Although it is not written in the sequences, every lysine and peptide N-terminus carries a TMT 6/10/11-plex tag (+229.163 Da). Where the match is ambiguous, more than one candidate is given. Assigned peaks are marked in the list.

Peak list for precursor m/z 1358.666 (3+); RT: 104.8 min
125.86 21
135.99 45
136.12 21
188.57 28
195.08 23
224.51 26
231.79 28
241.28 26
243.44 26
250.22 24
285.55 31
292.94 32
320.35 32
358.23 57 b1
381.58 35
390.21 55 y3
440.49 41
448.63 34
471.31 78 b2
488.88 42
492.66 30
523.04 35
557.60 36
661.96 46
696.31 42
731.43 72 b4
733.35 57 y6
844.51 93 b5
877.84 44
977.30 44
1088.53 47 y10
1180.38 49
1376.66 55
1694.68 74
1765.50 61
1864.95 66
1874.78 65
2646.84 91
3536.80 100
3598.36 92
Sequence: QLPYLVGNIVEILEM[Oxidation]NPEDEAEEDGANIDLDSQR 60%

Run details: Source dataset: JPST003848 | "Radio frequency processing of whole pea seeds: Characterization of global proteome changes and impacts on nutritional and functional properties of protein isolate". Sample species: Lathyrus oleraceus subsp. oleraceus. Experimental condition: material: seed protein isolate. For digestion, trypsin was used. Data acquired on Q Exactive.